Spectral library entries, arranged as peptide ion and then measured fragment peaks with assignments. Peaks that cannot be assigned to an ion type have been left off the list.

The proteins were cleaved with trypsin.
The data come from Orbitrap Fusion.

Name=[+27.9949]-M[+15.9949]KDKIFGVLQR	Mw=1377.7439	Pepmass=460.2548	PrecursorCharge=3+
MZ,Intensity,Annotation
832.503,6.1,y7
719.419,59.2,y6
660.343,8.6,b5
642.330,4.1,b5-H2O
602.363,4.4,y10²⁺
596.341,7.2,b5-CH4SO
572.352,100.0,y5
547.256,13.1,b4
538.316,5.6,y9²⁺
515.329,20.4,y4
483.255,6.2,b4-CH4SO
454.253,6.0,prec-H2O³⁺
438.922,32.9,prec-CH4SO³⁺
419.160,7.6,b3
416.261,56.4,y3
360.214,7.9,y6²⁺
355.161,6.4,b3-CH4SO
330.672,5.3,b5²⁺
321.667,7.3,b5-H2O²⁺
303.177,13.7,y2
286.151,4.4,y2-NH3
240.134,4.1,b2-CH4SO
208.633,4.6,y3²⁺
205.097,4.8,int FG
175.118,16.1,y1
120.080,32.6,immonium F
//
Confidence: 0.90

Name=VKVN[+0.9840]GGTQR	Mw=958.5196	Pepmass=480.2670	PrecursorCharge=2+
MZ,Intensity,Annotation
860.459,1.4,y8
732.362,100.0,y7
715.337,3.0,y7-NH3
714.350,2.7,y7-H2O
633.294,65.7,y6
518.267,43.0,y5
471.261,2.9,prec-H2O²⁺
461.246,2.1,y4
442.265,6.6,b4
430.732,32.9,y8²⁺
422.222,3.5,y8-NH3²⁺
421.726,1.1,y8-H2O²⁺
387.201,1.1,y3-NH3
366.684,1.9,y7²⁺
343.197,3.7,int KVN[+0.9840]
327.239,15.6,b3
310.209,1.2,b3-NH3
309.228,4.2,b3-H2O
286.150,3.2,y2-NH3
228.170,36.0,b2
211.144,2.3,b2-NH3
210.160,1.5,b2-H2O
175.118,4.4,y1
101.071,1.8,immonium Q
//
Confidence: 0.99